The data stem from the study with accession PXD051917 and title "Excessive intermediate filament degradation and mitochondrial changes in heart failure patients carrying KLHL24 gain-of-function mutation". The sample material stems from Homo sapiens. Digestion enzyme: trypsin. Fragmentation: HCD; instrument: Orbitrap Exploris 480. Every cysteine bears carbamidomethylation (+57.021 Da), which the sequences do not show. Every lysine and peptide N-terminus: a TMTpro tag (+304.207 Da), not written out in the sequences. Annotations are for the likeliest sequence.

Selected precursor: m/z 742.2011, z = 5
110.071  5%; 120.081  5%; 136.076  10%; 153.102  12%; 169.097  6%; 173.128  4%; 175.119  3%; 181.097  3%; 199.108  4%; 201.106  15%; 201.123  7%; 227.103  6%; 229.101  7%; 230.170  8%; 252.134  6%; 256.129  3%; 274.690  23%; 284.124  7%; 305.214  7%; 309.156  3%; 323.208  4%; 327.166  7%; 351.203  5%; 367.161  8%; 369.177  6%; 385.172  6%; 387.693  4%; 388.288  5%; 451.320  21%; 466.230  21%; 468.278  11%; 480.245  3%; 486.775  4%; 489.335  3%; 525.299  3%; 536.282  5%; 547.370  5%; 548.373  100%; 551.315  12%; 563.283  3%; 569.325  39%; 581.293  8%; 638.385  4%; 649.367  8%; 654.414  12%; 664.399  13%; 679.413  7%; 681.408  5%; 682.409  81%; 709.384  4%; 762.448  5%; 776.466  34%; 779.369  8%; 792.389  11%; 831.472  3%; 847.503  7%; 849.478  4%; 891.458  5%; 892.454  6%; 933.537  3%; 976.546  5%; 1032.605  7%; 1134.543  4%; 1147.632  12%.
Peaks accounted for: imm(Y) at 136.076, internal-AP at 169.097, internal-SL-CO at 173.128, internal-PT-H2O at 181.097, internal-PT at 199.108, internal-PM-CO at 201.106, internal-SL at 201.123, internal-PE at 227.103, internal-PM at 229.101, internal-PPG at 252.134, y2^2+ at 274.690, internal-PEG at 284.124, cleaved tag at 305.214, internal-PTQ-H2O at 309.156, internal-PTQ at 327.166, internal-PPGV at 351.203, internal-PGVD at 369.177, internal-PEGT at 385.172, y1 at 451.320, internal-PPGVD at 466.230, b1 at 468.278, y2 at 548.373, b2-H2O at 551.315, internal-PPGVDP at 563.283, b2 at 569.325, a3 at 654.414, b3-H2O at 664.399, y3 at 679.413, b3 at 682.409, y4 at 776.466, y5 at 847.503, b6 at 933.537, y6 at 976.546, b7 at 1032.605, b8 at 1147.632
Proposed peptide: YTLPPGVDPTQVSSSLSPEGTLTVEAPMPK
Match probability: 90%
Not ruled out: none found
PTMs: only the fixed ones; Molecular formula: C153[13C]14H270N34[15N]4O53S; Theoretical neutral mass: 3705.9672 Da; Intensity explained: 77%; Bond coverage: 12 of 29; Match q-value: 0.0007; Protein: Heat shock protein beta-1 (HSPB1, P04792); Residues: 142-171; Order taken from the database: P4-G6, P9-V24